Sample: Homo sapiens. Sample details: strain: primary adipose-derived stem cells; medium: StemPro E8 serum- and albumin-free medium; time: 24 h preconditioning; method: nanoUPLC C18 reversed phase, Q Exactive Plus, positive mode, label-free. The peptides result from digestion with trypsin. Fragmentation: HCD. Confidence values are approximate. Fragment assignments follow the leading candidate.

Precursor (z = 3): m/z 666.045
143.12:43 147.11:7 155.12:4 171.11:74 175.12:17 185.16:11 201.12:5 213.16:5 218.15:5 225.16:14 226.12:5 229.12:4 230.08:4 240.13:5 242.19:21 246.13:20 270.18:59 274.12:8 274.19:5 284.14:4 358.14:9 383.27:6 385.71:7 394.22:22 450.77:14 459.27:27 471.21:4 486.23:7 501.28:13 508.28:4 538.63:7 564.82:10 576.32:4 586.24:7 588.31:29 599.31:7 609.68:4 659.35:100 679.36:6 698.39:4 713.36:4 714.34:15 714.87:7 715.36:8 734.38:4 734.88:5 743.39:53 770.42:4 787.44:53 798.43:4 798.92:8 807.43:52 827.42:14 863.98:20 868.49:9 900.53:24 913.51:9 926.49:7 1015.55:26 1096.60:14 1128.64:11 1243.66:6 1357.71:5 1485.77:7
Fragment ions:
mz,ion
175.12,y1
459.27,y4
588.31,y5
659.35,y6
787.44,y7
394.22,y7++
900.53,y8
450.77,y8++
1015.55,y9
508.28,y9++
1128.64,y10
564.82,y10++
1243.66,y11
1357.71,y12
679.36,y12++
714.87,y13++
1485.77,y14
743.39,y14++
807.43,y15++
863.98,y16++
576.32,y16+++
913.51,y17++
171.11,b2
270.18,b3
383.27,b4
868.49,b9
1096.60,b11
770.42,y7-NH3
385.71,y7-NH3++
734.38,y14-H2O++
734.88,y14-NH3++
798.43,y15-H2O++
798.92,y15-NH3++
143.12,a2
242.19,a3
185.16,internal VL-CO
201.12,internal DL-CO
213.16,internal VL
229.12,internal DL
230.08,internal ND
358.14,internal GAND
What it could be: {"AVVLKGANDLDIKAEGNIR": "99%"}
Modified residues: none
Chemical formula: C86H150N26O28
Calculated mass: 1995.1113 Da
Matched intensity: 82%
Bonds covered: 15 of 18
Protein: Collagen alpha-2(V) chain (COL5A2, P05997)
Measured neutral mass: 1995.113 Da
Order taken from the database: A1-V2, G16-I18